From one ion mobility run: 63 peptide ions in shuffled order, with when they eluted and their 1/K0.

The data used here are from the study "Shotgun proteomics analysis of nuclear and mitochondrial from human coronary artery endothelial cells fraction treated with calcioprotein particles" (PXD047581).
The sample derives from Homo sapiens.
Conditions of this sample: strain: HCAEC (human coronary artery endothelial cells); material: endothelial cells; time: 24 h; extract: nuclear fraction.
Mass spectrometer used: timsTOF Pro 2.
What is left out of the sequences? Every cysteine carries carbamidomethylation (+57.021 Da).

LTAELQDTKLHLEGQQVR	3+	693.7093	22.5	0.918
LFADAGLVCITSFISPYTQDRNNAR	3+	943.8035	50.4	1.074
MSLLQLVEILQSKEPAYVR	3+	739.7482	51.9	0.966
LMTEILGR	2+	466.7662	26.1	0.806
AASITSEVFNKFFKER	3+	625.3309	37.6	0.891
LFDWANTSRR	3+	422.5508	21.4	0.742
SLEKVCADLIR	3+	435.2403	21.7	0.782
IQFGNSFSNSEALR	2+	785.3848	28.5	1.027
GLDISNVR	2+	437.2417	17.3	0.802
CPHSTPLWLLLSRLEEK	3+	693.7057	46.0	0.947
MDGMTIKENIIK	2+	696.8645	24.0	1.011
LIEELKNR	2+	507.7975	11.4	0.863
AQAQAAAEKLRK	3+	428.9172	7.4	0.734
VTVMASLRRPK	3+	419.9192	11.9	0.730
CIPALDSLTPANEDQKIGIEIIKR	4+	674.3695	41.2	0.944
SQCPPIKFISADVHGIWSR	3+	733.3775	37.8	0.986
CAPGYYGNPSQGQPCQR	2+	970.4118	12.5	1.085
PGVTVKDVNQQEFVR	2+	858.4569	20.1	1.110
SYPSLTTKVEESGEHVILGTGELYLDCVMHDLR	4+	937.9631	51.0	1.144
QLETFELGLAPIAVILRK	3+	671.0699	51.4	0.993
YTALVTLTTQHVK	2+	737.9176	23.1	1.081
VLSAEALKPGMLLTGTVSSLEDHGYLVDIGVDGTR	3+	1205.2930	50.7	1.234
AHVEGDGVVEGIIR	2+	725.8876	23.2	0.974
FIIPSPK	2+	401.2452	25.3	0.782
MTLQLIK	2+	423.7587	27.3	0.773
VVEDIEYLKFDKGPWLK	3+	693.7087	39.5	0.918
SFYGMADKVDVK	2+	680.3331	22.0	0.986
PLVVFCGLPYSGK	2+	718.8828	41.8	0.999
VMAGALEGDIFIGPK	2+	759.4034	41.0	1.042
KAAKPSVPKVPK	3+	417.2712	8.0	0.802
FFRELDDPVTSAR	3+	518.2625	25.3	0.785
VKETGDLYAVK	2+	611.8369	11.9	0.954
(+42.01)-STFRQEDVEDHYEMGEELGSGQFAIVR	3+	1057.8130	41.0	1.052
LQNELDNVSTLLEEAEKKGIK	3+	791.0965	42.7	0.980
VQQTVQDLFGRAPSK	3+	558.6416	23.2	0.852
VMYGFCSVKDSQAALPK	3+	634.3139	26.8	0.909
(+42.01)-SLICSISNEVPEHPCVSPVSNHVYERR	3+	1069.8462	37.7	1.101
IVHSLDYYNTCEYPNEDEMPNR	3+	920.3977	27.1	0.966
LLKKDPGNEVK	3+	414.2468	7.5	0.758
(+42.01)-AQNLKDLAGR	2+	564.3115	21.3	0.879
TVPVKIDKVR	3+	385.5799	10.8	0.727
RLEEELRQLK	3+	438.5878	14.0	0.758
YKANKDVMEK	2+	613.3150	7.2	0.901
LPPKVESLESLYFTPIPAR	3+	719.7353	43.7	0.846
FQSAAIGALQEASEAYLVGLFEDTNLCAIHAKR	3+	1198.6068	52.5	1.241
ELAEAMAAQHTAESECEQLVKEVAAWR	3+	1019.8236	45.0	1.123
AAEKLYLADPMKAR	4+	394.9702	19.2	0.778
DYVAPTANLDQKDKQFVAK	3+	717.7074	21.0	0.973
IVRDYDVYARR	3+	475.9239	11.1	0.773
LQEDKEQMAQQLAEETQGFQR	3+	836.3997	29.8	0.929
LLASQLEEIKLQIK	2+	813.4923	37.9	1.127
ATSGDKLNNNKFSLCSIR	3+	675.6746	18.9	0.897
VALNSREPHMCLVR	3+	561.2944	17.2	0.894
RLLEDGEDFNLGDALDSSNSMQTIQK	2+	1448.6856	41.0	1.352
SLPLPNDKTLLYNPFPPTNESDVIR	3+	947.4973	45.7	0.998
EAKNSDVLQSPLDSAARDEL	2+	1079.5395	31.9	1.210
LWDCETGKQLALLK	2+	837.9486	32.2	1.146
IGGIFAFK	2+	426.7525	33.1	0.762
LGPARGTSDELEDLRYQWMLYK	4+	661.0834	40.3	0.863
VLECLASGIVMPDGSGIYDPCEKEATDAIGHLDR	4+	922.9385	44.6	1.132
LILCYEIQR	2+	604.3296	30.2	0.910
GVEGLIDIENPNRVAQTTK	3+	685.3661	30.9	0.882
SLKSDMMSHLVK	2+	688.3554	18.9	1.019